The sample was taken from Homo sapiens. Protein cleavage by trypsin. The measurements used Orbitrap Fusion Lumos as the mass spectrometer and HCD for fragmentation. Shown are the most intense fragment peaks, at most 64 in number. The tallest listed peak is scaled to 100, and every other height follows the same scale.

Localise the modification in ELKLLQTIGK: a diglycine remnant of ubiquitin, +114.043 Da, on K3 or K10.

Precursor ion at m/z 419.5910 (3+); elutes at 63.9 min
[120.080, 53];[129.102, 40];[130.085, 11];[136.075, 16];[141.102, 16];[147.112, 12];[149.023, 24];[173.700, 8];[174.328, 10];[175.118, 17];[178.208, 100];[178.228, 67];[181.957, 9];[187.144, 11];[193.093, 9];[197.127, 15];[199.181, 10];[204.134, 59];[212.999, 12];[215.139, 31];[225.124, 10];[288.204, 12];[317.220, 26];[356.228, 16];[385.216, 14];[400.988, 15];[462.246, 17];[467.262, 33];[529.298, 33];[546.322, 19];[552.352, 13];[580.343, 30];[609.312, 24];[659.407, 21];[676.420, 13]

The modified residue is K3: ELK[GG]LLQTIGK. K3, not K10, is consistent with y2 at 204.134, y3 at 317.220 and y6 at 659.407.

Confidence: confident
Fragment matches: 147.112 (y1 +K), 204.134 (y2 +G), 317.220 (y3 +I), 546.322 (y5 +QT), 659.407 (y6 +L), 356.228 (b5 2+), 129.102 (y1-H2O), 130.085 (y1-NH3), 529.298 (y5-NH3), 225.124 (b2-H2O), 467.262 (b3-H2O), 580.343 (b4-H2O), 215.139 (a2)